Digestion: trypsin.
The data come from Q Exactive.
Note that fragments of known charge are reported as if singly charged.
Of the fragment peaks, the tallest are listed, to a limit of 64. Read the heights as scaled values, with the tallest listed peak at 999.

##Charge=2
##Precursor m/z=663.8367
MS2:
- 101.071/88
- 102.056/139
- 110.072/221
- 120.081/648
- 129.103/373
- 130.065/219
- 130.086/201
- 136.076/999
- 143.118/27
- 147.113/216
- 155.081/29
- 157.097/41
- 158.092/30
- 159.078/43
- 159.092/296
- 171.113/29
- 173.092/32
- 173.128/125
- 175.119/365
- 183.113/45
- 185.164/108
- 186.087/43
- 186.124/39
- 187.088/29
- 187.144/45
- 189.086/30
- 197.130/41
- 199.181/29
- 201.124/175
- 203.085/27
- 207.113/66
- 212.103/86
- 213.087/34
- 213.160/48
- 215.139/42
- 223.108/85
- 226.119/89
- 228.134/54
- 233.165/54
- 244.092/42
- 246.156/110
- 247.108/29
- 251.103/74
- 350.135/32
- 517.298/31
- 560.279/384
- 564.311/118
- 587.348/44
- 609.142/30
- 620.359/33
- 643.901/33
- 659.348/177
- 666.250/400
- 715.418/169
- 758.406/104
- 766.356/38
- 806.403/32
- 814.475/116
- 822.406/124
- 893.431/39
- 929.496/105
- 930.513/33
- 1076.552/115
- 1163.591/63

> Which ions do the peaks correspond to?
136.076 -> imm Y, 120.081 -> imm F, 175.119 -> y1, 715.418 -> y6, 102.056 -> imm E, 814.475 -> y7, 1076.552 -> y9, 929.496 -> y8, 101.071 -> imm Q, 223.108 -> a2, 251.103 -> b2, 1163.591 -> y10, 587.348 -> y5, 350.135 -> internal SFD, 158.092 -> y1-NH3

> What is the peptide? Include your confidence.
#1 YSFDVQEAIVR (0.99)

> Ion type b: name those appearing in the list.
b2.